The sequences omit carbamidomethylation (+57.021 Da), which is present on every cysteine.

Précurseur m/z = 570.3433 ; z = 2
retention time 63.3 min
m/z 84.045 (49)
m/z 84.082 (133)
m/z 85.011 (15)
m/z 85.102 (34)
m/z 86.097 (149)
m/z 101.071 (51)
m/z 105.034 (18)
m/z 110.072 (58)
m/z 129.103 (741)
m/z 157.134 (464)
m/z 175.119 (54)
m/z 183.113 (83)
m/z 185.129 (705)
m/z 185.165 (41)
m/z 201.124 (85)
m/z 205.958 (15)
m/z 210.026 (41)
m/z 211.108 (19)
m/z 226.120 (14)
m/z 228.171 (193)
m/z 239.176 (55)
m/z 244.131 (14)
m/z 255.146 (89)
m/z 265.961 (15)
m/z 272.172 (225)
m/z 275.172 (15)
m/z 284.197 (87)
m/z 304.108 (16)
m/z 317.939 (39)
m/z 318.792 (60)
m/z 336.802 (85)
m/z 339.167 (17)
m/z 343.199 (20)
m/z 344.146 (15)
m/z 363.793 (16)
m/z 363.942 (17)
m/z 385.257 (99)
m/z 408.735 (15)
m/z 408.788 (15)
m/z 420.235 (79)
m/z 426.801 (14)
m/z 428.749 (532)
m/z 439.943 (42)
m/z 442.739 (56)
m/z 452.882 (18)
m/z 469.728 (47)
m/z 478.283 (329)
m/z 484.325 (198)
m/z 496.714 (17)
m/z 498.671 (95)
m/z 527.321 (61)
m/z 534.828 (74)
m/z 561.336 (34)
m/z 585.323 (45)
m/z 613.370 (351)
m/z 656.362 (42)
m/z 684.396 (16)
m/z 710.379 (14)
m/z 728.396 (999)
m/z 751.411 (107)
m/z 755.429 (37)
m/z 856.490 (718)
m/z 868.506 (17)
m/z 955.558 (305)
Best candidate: ALVKDEVIPR
Confidence in the match: 0.99
Next best: none in contention
Formula: C51H90N14O15; Calculated monoisotopic mass: 1138.6710 Da; Error: +0.9 ppm; Share of listed intensity explained: 75%; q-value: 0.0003; Observed mass: 1138.672 Da; Order not fixed by the main ion series: none
Assigned peaks: 84.045 [imm E-H2O], 84.082 [imm K-NH3], 86.097 [imm L/I], 157.134 [a(2)], 175.119 [y(1)], 185.129 [b(2)], 228.171 [internal VK], 244.131 [internal KD], 255.146 [y(2)-NH3], 272.172 [y(2)], 284.197 [b(3)], 343.199 [internal VKD], 344.146 [internal DEV], 385.257 [y(3)], 420.235 [y(7)-NH3++], 428.749 [y(7)++], 478.283 [y(8)++], 484.325 [y(4)], 527.321 [b(5)], 534.828 [y(9)++], 561.336 [parent-H2O++], 613.370 [y(5)], 656.362 [b(6)], 710.379 [y(6)-H2O], 728.396 [y(6)], 755.429 [b(7)], 856.490 [y(7)], 955.558 [y(8)]

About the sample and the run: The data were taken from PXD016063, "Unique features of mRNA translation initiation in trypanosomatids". Organisms in this study: Leishmania tarentolae and Trypanosoma cruzi strain CL Brener. Cleavage enzyme: trypsin. Measurements were performed with Q Exactive as the instrument.